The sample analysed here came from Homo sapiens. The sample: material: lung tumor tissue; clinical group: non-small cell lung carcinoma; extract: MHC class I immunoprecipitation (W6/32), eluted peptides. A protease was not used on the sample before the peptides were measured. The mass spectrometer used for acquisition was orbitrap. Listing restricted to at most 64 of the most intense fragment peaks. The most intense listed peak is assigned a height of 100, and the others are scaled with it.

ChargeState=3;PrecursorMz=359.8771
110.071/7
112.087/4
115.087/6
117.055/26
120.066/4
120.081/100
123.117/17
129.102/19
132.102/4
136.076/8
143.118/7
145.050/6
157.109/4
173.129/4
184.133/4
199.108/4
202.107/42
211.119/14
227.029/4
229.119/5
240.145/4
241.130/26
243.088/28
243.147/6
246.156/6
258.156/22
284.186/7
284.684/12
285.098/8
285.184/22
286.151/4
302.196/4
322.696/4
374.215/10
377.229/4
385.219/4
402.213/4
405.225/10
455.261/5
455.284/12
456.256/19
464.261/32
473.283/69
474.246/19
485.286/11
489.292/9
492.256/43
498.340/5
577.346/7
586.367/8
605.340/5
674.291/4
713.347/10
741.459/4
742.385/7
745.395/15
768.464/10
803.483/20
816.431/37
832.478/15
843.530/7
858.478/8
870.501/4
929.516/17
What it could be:
1. TRFSLARQV (99%)
Elemental formula: C47H80N16O13
Error: +0.4 ppm
Share of listed intensity explained: 45%
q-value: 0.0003
Fragment annotation: 120.08 (imm(F)), 473.28 (y4+), 492.26 (b4+), 464.26 (a4+), 241.13 (b2-NH3+), 258.16 (b2+), 456.26 (y4-NH3+), 474.25 (b4-H2O+), 832.48 (b7+), 405.23 (b3+), 586.37 (y5+), 577.35 (a5+), 605.34 (b5+), 229.12 (y2-NH3+), 377.23 (a3+), 112.09 (imm(R-NH3)), 385.22 (y3-NH3+), 240.15 (b2-H2O+)